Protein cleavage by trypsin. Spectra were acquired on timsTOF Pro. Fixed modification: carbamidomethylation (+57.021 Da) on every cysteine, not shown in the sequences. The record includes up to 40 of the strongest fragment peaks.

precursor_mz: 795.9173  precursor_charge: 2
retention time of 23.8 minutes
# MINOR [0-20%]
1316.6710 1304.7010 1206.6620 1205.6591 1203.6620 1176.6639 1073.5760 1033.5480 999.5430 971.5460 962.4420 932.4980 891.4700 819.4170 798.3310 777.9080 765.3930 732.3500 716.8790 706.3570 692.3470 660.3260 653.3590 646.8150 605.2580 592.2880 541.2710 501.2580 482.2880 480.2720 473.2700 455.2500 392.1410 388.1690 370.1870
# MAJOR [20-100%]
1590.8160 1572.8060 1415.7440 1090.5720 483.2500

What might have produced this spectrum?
{"SAQTLGTINLESTQK": "secure, 99%"}

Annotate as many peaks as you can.
y5 (592.2880); y7 +NL (819.4170); y8 +I (932.4980); y9 +T (1033.5480); y10 +G (1090.5720); y11 +L (1203.6620); y12 +T (1304.7010); y13²⁺ +Q (716.8790); b5 (501.2580); b10 (999.5430); b13 +EST (1316.6710); y13-NH3 (1415.7440); b5-H2O (483.2500); a5 (473.2700); a10 (971.5460); p (1590.8160)

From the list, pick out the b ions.
b5, b10 and b13.